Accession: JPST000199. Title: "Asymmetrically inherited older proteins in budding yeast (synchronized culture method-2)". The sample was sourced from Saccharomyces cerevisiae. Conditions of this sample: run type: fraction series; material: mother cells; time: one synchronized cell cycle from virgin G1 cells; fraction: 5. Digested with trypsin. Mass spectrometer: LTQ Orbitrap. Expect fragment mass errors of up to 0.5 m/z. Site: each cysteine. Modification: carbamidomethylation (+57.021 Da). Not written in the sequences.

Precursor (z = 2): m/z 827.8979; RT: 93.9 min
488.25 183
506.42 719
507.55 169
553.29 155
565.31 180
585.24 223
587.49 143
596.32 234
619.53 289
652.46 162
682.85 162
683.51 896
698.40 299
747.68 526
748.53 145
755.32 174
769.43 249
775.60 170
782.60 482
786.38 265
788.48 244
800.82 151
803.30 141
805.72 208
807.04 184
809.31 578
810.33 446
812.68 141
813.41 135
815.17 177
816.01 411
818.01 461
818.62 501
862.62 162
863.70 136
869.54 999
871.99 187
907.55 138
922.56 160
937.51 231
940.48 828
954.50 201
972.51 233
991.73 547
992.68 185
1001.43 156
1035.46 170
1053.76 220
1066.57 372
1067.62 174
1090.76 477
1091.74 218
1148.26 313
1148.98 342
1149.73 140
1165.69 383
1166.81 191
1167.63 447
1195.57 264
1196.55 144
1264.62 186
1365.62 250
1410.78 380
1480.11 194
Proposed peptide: IMGWNLASVSEEYR, 0.99
Modified residues: none
Elemental formula: C73H111N19O23S
Error: -0.5 ppm
Share of listed intensity explained: 37%
Bonds covered: 8 of 13
Protein match: Putative tyrosine-protein phosphatase OCA1 (OCA1, P50946)
Taxon: Saccharomyces cerevisiae
Neutral mass: 1653.781 Da
Stretches of unproven order: I1-M2, G3-W4, E11-R14
Explained peaks: 869.54 y7, 683.51 y5, 940.48 y8, 818.62 p-H2O(2+), 782.60 y6, 1167.63 y10, 1410.78 y12, 698.40 b6-NH3, 786.38 b7, 769.43 b7-NH3, 596.32 y4, 972.51 b9, 585.24 b5-NH3, 1053.76 y9, 954.50 b9-H2O, 488.25 b4, 922.56 y8-H2O, 1149.73 y10-H2O